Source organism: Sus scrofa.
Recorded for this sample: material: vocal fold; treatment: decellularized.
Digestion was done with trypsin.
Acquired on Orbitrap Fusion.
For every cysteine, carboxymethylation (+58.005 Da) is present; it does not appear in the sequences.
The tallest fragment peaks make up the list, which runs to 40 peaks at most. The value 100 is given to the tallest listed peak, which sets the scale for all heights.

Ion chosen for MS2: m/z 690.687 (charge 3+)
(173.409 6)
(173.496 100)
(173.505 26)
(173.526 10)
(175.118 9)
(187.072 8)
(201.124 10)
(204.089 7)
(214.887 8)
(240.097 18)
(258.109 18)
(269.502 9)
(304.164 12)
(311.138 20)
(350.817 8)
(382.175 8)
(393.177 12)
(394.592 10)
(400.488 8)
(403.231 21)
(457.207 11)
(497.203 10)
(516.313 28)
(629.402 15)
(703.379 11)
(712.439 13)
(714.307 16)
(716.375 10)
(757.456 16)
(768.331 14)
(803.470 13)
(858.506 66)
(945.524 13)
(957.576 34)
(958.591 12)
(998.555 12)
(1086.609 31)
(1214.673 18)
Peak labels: y1 +R (175.118), y2 +E (304.164), y3 +V (403.231), y4 +L (516.313), y5 +L (629.402), y6 +Q (757.456), y7 +T (858.506), y8 +V (957.576), y9 +E (1086.609), y10 +Q (1214.673), b2 +EQ (258.109), b7 (714.307), b2-H2O (240.097), b3-H2O (311.138), b4-H2O (382.175), b5-H2O (497.203), b8-NH3 (768.331), internal AD (187.072), internal VT (201.124)
Interpretation: EQAADAQAAQEVTQLLVER - 0.99
Modifications: none; Bond coverage: 12 of 18; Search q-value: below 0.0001; Precursor neutral mass: 2069.039 Da; Order not fixed by the main ion series: E1-Q2, A3-Q7